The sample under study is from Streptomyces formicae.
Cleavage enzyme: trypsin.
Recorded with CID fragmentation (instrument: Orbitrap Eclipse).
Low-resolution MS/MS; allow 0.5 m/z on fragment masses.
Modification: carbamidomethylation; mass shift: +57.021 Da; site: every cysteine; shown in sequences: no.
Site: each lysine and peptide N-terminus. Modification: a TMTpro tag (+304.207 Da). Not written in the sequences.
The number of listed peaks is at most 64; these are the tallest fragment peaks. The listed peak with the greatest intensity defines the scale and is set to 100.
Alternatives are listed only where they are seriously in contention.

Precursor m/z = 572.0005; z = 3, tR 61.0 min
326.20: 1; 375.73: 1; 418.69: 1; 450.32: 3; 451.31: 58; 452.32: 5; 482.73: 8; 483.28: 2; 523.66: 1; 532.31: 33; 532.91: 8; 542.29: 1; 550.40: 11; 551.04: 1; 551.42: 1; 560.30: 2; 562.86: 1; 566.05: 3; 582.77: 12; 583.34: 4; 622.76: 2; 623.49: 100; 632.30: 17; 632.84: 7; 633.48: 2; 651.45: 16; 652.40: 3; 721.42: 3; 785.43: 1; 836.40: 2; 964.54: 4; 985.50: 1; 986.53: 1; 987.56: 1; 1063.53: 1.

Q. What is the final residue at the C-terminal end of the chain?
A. K = lysine.

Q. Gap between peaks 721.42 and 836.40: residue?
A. The gap amounts to 114.98; the matching residue is aspartate (D) at residue mass 115.03.

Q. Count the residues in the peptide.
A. Residues: 10.

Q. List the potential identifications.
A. TSDIDQVTVK [almost certain, 99%]

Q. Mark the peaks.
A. b9-H2O++ at 623.49 | y1 at 451.31 | b7++ at 532.31 | b9++ at 632.30 | y3 at 651.45 | b8++ at 582.77 | y2 at 550.40 | b6++ at 482.73 | y1 13C at 452.32 | b6 at 964.54 | y3 13C at 652.40 | parent-H2O+++ at 566.05 | b4 at 721.42 | b5 at 836.40 | b7 at 1063.53

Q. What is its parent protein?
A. Protein YobA (KY5_3983, A0A291QBC0), residues 633 to 642.